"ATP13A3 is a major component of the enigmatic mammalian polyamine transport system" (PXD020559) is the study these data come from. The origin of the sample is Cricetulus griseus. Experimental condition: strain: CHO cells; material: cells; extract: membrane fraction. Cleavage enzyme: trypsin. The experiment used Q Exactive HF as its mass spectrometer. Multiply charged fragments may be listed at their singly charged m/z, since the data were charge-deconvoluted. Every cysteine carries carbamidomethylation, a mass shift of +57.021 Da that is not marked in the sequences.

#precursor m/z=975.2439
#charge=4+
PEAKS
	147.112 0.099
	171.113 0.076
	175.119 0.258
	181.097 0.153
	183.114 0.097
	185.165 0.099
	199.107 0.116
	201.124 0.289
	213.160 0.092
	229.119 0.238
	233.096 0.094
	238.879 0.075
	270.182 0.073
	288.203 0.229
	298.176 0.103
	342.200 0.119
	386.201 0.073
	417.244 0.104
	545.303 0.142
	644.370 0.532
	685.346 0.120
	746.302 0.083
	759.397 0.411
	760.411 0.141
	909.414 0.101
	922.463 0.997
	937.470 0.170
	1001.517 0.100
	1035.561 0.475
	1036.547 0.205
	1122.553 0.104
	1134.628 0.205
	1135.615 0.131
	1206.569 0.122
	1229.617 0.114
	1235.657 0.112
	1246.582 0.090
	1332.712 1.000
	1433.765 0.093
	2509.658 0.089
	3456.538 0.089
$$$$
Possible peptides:
1) DLIDDLKSELSSNFEQVIVGMMTPTVLYDVQELR, 90%
PTMs: none
Formula: C171H277N41O58S2
Explained intensity: 79%
Backbone bonds with an ion: 16 of 33
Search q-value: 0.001
Observed mass: 3896.946 Da
Order taken from the database: D1-L2, D4-L6, K7-S11, S12-M22
Annotated peaks: internal TP-CO at 171.113; y1 at 175.119; internal TP-H2O at 181.097; internal VI-CO at 185.165; internal TP at 199.107; a2 at 201.124; internal VI at 213.160; b2 at 229.119; internal MT at 233.096; internal IVG at 270.182; y2 at 288.203; internal PTV at 298.176; b3 at 342.200; y3 at 417.244; y4 at 545.303; y5 at 644.370; b6 at 685.346; y6 at 759.397; b16-NH3++ at 909.414; y7 at 922.463; y8 at 1035.561; y9 at 1134.628; b11 at 1229.617; y10 at 1235.657; y11 at 1332.712; y12 at 1433.765